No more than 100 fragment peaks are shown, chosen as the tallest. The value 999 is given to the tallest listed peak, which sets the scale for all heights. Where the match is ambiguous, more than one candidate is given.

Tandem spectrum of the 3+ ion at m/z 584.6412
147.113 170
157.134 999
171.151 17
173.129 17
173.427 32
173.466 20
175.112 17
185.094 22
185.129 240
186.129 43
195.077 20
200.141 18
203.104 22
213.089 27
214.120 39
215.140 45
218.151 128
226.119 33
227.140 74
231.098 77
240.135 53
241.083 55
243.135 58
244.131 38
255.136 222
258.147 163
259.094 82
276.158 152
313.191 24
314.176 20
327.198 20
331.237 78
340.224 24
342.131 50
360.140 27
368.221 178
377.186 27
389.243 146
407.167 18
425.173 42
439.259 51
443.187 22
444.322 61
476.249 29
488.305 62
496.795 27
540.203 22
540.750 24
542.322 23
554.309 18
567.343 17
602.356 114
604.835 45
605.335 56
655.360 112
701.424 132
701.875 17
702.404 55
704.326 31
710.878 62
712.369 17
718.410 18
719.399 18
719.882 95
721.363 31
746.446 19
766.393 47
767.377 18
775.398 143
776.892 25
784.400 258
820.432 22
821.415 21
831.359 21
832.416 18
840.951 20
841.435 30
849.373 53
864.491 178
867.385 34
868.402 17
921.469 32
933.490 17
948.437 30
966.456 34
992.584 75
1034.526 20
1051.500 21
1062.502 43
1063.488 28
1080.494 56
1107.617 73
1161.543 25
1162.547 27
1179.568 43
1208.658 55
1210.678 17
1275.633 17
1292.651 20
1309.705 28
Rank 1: AIEETTDKYVNVLEK
Confidence in the match: 99%
Mods: none
Intensity explained: 65%
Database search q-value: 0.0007
From protein: Dihydrofolate synthase/folylpolyglutamate synthase (folC, D5RA58)
Location: 206-220
Ion assignments: y1 (147.11), y2 (276.16), y3 (389.24), y4 (488.31), y5 (602.36), y6 (701.42), y7 (864.49), y8 (992.58), y8++ (496.80), y9 (1107.62), y9++ (554.31), y10 (1208.66), y10++ (604.84), y11 (1309.71), y11++ (655.36), y12++ (719.88), y13++ (784.40), y14++ (840.95), b2 (185.13), b3 (314.18), b9 (1051.50), y2-H2O (258.15), y12-H2O++ (710.88), y13-H2O++ (775.40), a2 (157.13), int. TT-H2O (185.09), int. TT (203.10), int. ET-H2O (213.09), int. VN (214.12), int. IE-CO (215.14), int. ET (231.10), int. EE-H2O (241.08), int. IE (243.14), int. DK (244.13), int. EE (259.09), int. VNV (313.19), int. EET-H2O (342.13), int. EET (360.14), int. YVN (377.19), y10++ isotope (605.34)

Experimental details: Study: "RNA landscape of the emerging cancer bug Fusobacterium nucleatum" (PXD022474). The sample comes from Fusobacterium nucleatum subsp. nucleatum ATCC 23726. Conditions of this sample: strain: ATCC 23726. Proteins were subjected to digestion with trypsin. The fragmentation method was HCD, and the measurements were made on Orbitrap Fusion.